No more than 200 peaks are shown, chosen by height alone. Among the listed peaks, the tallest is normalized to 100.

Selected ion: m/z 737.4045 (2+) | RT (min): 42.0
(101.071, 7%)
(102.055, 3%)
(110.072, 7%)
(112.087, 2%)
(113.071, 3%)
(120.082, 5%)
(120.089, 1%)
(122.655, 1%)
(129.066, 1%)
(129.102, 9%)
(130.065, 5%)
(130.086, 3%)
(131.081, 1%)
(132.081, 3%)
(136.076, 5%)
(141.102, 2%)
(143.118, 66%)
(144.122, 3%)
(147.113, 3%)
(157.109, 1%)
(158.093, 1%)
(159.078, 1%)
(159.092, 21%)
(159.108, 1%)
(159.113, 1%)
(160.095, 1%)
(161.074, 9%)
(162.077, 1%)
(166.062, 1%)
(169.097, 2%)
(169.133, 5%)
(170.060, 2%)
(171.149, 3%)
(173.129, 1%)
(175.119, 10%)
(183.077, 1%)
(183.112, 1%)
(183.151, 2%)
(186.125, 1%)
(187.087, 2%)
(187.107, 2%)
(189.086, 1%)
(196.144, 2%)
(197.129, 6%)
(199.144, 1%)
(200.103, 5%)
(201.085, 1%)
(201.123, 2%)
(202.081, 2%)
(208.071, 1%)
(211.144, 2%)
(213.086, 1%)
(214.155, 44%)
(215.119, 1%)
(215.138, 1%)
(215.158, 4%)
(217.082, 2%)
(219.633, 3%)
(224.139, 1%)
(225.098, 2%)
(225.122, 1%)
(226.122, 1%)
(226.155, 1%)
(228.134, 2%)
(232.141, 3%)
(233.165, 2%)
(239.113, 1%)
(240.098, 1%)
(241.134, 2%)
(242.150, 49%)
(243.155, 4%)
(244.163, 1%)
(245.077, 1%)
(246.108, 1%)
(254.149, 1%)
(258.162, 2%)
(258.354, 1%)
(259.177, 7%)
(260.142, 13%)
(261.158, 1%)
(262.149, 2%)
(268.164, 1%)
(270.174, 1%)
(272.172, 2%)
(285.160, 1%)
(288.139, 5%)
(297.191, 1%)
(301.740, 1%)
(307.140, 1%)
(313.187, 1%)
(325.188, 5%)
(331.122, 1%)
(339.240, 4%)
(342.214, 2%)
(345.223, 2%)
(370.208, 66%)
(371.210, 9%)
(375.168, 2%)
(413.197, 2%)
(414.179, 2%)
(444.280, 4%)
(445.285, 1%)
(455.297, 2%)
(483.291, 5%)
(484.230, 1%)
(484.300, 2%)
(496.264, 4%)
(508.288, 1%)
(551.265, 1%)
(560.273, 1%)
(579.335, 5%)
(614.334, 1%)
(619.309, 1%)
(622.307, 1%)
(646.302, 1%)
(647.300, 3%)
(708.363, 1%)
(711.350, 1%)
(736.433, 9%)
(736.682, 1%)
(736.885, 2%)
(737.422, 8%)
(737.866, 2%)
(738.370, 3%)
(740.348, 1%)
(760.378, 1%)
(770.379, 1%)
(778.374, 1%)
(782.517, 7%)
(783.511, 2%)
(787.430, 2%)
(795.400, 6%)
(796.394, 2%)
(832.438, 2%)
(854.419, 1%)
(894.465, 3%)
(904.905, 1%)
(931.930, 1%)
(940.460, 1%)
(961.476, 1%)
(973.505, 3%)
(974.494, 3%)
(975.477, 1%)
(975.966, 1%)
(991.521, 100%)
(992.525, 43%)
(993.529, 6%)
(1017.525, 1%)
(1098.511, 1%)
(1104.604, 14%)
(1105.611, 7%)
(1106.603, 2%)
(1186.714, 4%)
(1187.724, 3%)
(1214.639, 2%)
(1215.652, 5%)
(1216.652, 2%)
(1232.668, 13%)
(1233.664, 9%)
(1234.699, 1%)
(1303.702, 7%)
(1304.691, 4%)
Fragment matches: 175.119 is y1 | 232.141 is y2 | 345.223 is y3 | 508.288 is y4 | 708.363 is y6 | 795.400 is y7 | 894.465 is y8 | 991.521 is y9 | 496.264 is y9 2+ | 1104.604 is y10 | 1232.668 is y11 | 1303.702 is y12 | 242.150 is b2 | 370.208 is b3 | 483.291 is b4 | 157.109 is y1-H2O | 158.093 is y1-NH3 | 778.374 is y7-NH3 | 973.505 is y9-H2O | 974.494 is y9-NH3 | 224.139 is b2-H2O | 143.118 is a1 | 214.155 is a2 | 342.214 is a3 | 455.297 is a4 | 159.113 is int VS-CO | 169.097 is int VS-H2O | 169.133 is int PV-CO | 183.077 is int EA-H2O | 183.151 is int IP-CO | 187.107 is int VS | 189.086 is int SE-CO | 197.129 is int PV | 200.103 is int AQ | 201.085 is int EA | 211.144 is int IP | 217.082 is int SE | 313.187 is int AQI | 647.300 is int PVSEAY | 101.071 is immonium Q | 102.055 is immonium E | 112.087 is immonium R-NH3 | 136.076 is immonium Y | 144.122 is a1 M+1 | 215.158 is a2 M+1 | 243.155 is b2 M+1 | 371.210 is b3 M+1 | 992.525 is y9 M+1 | 993.529 is y9 M+2 | 1105.611 is y10 M+1 | 1233.664 is y11 M+1
Sequence: (+57.02)-IAQIPVSEAYLGR (confidence 0.85)
Mods: carbamidomethylation on the N-terminus; Elemental formula: C66H108N18O20; Monoisotopic mass: 1472.7987 Da; Intensity explained: 67%; Cleavages seen: 11 of 12; Source protein: ATP synthase subunit alpha, chloroplastic (atpA, P56757); Species: Arabidopsis thaliana; Residues whose order the peaks leave open: E8-A9

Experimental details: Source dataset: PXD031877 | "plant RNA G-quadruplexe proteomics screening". The analysed material came from Arabidopsis thaliana. Conditions of this sample: material: 7-day-old seedling lysate. Enzyme: trypsin. Recorded on Q Exactive HF-X.